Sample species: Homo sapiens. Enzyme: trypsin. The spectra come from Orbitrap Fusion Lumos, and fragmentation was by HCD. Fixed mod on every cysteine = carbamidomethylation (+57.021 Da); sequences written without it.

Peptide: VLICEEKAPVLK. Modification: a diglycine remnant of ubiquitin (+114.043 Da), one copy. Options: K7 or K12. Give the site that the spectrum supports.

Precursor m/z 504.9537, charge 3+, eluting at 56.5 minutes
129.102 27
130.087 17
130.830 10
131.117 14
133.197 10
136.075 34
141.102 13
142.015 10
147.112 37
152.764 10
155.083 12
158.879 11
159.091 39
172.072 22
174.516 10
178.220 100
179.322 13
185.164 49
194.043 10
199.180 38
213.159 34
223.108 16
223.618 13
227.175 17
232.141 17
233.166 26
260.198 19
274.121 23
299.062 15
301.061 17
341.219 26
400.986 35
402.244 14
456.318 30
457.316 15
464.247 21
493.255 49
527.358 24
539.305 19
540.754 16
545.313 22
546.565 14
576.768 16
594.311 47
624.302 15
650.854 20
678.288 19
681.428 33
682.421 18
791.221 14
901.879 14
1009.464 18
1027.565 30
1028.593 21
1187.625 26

Checked against y1 at 147.112, y4 at 456.318 and y5 at 527.358: K7 fits, no fit for K12. So it is K7: VLICEEK(+114.04)APVLK.

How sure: 0.99
Annotated peaks: y1 +K at 147.112, y2 +L at 260.198, y4 +PV at 456.318, y5 +A at 527.358, y8 +EEK(+114.04) at 1027.565, y9 +C at 1187.625, y9 2+ at 594.311, y10 2+ +I at 650.854, b2 +VL at 213.159, y1-H2O at 129.102, y1-NH3 at 130.087, a2 at 185.164